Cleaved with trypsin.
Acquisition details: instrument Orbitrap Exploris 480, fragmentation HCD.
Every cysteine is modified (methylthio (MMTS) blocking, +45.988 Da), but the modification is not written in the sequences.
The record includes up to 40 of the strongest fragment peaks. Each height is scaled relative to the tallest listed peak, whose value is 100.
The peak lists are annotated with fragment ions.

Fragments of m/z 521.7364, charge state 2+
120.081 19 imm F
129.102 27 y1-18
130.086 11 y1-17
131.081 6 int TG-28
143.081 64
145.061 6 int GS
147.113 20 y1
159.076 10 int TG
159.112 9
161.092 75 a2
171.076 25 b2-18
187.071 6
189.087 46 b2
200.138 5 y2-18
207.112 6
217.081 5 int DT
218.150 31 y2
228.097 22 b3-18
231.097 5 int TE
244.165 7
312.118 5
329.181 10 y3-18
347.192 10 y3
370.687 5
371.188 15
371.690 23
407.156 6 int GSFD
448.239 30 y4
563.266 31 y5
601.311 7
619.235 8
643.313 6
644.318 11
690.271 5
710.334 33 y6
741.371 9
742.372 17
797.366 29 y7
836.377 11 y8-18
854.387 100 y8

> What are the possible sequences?
* STGSFDTEAK - 99%

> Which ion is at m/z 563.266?
The signal at m/z 563.266 is annotated y5: the last 5 residues (DTEAK), charge 1+.

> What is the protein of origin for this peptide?
CASP-like protein (AXG93_3786s1070, A0A176VZH5), residues 197 to 206; number of other genes with the same peptide: 1.